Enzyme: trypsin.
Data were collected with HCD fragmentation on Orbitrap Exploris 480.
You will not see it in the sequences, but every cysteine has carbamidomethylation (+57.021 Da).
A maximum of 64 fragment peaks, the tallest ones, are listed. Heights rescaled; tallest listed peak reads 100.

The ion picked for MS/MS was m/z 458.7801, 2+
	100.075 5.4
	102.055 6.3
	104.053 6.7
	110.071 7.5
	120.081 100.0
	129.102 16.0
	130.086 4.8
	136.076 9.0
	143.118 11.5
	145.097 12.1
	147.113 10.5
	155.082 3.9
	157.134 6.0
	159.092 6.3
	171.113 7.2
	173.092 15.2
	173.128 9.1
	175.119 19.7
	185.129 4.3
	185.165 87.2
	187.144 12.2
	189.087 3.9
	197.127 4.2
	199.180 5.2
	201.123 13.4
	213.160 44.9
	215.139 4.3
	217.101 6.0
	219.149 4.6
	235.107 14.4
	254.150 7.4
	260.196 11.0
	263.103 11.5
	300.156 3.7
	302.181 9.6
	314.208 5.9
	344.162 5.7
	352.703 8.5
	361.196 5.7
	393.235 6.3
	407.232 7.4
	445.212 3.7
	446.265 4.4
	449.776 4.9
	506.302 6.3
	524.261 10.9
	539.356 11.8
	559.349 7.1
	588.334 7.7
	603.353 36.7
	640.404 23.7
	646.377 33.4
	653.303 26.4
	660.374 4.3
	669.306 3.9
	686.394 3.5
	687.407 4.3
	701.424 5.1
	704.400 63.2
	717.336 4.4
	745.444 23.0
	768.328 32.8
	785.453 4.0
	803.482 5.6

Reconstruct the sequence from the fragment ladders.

For the precursor at m/z 458.7801 in charge state 2+, the neutral mass is 915.546 Da.

From the C-terminus, the y series, with water plus one proton (19.018) as its origin:
y1 147.113: +128.095 = K
y2 260.196: +113.083 = L/I
y3 407.232: +147.036 = M(+15.99)
y4 506.302: +99.070 = V
y5 603.353: +97.051 = P
y6 704.400: +101.047 = T
Last y ion to MH+: 212.15 = a gap that could be L/I + V

b ladder as read from the N-terminus, with a proton (1.007) as the base:
b2 213.160: +212.153 = a gap that could be L/I + V
b3 314.208: +101.048 = T

Partial sequence: [212.153 Da]TPVM[+15.9949]LK. L is written for L/I.

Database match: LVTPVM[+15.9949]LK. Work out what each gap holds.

212.153: LV, 212.152 by calculation
The whole peptide comes to 915.546 Da, against 915.546 measured.

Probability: 0.99
Assigned peaks: imm(M) at 104.053, y1-18 at 129.102, y1-17 at 130.086, y1 at 147.113, a2 at 185.165, b2 at 213.160, y2 at 260.196, y5^2 at 302.181, b3 at 314.208, int. PVM[+15.9949] at 344.162, y6^2 at 352.703, y7-18^2 at 393.235, y3 at 407.232, int. TPVM[+15.9949] at 445.212, parent-18^2 at 449.776, y4 at 506.302, y5-64 at 539.356, y5 at 603.353, y6-64 at 640.404, y6-18 at 686.394, y6 at 704.400, y7-18 at 785.453